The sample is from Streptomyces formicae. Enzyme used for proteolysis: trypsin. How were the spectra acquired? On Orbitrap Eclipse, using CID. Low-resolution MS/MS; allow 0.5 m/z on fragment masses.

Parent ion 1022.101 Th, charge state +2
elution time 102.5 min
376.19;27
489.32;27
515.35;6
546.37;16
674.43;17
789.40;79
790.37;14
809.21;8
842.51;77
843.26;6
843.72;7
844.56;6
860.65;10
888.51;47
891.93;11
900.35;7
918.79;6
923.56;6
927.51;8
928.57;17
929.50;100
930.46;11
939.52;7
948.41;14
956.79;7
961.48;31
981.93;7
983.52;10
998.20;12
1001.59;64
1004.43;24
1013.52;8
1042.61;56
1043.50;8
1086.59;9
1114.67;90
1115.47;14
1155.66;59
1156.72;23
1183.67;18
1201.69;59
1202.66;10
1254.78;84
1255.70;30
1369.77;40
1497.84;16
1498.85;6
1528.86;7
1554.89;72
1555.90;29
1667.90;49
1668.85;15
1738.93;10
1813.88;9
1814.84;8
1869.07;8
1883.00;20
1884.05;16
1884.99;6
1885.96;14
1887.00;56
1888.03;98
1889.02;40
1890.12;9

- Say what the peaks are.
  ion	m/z
y8	929.50
b8	1114.67
y11	1254.78
b5	789.40
y7	842.51
y14	1554.89
b7	1001.59
b9	1201.69
y10	1155.66
y9	1042.61
y15	1667.90
b6	888.51
y12	1369.77
y11 13C	1255.70
y14 13C	1555.90
b1	376.19
b2	489.32
y10 13C	1156.72
b9-18	1183.67
b4	674.43
b3	546.37
y13	1497.84
y15 13C	1668.85
b5 13C	790.37
b8 13C	1115.47
y8 13C	930.46
b7-18	983.52
b9 13C	1202.66
b14-17	1738.93
a6	860.65
y9 13C	1043.50
b15	1869.07
b12	1528.86
y13 13C	1498.85
y4	515.35

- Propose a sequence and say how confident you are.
  (+304.21)-ALGQDVLLSPMVNLIR
Estimated probability: 99%
Competing matches: none

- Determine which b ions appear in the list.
  b1, b2, b3, b4, b5, b6, b7, b8, b9, b12 and b15.

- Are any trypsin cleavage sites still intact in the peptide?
  No missed cleavages.

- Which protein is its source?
  Beta-glucosidase (KY5_1020c, A0A291Q3E8), residues 136 to 151.

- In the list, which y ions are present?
  y4, y7, y8, y9, y10, y11, y12, y13, y14 and y15.